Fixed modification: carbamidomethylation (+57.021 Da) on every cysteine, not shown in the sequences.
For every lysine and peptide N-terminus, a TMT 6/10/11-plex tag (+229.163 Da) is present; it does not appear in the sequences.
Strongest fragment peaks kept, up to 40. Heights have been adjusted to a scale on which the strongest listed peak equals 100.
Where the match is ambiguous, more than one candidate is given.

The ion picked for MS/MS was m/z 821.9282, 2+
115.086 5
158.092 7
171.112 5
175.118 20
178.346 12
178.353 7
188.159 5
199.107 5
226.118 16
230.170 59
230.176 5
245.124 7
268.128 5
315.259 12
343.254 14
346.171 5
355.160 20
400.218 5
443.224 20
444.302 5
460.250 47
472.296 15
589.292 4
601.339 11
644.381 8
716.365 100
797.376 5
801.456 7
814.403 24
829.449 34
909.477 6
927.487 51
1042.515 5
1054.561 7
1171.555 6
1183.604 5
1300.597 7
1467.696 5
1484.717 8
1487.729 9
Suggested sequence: LEEDLPQEPTSR, 0.99
Modifications: only the fixed ones | Precursor mass error: +0.4 ppm | Bonds covered: 8 of 11 | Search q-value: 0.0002 | Species: Mus musculus | Residues whose order the peaks leave open: P6-Q7, P9-S11
Matched peaks: 716.365 [b4] | 230.170 [tag ion] | 927.487 [y8] | 460.250 [y4] | 829.449 [b5] | 814.403 [y7] | 175.118 [y1] | 355.160 [PQE internal] | 443.224 [y4-NH3] | 226.118 [PQ internal] | 472.296 [b2] | 343.254 [b1] | 315.259 [a1] | 601.339 [b3] | 1300.597 [y11] | 1054.561 [b7] | 245.124 [y2-NH3] | 158.092 [y1-NH3] | 801.456 [a5] | 1171.555 [y10] | 909.477 [y8-H2O] | 199.107 [PT internal] | 1183.604 [b8] | 1042.515 [y9] | 444.302 [a2] | 797.376 [y7-NH3] | 346.171 [y3-NH3] | 171.112 [PT-CO internal] | 589.292 [y5]

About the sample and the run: The study's record names Homo sapiens and Mus musculus. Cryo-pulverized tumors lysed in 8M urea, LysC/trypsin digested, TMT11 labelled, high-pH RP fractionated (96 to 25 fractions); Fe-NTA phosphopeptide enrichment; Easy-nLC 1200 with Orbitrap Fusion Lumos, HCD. Sample details: material: patient-derived xenograft tumor; clinical group: ER-positive breast cancer; fraction: 05. The proteins were cleaved with trypsin. The data were collected using HCD fragmentation.